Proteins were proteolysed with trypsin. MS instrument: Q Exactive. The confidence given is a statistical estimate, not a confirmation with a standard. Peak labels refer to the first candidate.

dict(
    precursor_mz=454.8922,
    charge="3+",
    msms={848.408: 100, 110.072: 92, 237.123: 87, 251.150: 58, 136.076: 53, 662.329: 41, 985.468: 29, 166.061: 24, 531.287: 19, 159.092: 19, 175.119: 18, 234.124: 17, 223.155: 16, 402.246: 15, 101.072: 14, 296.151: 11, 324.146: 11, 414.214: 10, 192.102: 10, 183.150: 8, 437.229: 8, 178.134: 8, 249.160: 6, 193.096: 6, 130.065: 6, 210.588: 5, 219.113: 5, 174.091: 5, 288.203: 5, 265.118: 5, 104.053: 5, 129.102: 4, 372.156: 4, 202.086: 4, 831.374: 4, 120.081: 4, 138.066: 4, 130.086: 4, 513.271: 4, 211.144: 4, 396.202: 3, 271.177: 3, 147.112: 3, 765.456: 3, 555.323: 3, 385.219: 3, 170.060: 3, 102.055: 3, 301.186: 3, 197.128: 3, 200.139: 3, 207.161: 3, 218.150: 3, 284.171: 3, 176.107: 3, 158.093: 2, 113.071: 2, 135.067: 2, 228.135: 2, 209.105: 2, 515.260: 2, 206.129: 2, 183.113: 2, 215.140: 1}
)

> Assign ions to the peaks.
E immonium (102.055); M immonium (104.053); H immonium (110.072); Y immonium (136.076); y1-NH3+ (158.093); W immonium (159.092); y1+ (175.119); internal NI-CO (200.139); internal LH-CO (223.155); internal NI (228.135); a2+ (237.123); internal LH (251.150); b2+ (265.118); y2-NH3+ (271.177); y2+ (288.203); internal HW-CO (296.151); internal HW (324.146); y3-NH3+ (385.219); y3+ (402.246); internal YLH (414.214); internal LHW (437.229); b4+ (515.260); y4+ (531.287); y5+ (662.329); y6+ (848.408); y7+ (985.468)

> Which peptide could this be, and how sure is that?
TYLHWMENIR
How sure: 99%

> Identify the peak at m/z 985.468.
Identity of m/z 985.468: y7+ - the last 7 residues (HWMENIR), charge 1+.

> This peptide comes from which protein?
Valine--tRNA ligase (valS, Q05873), residues 395 to 404.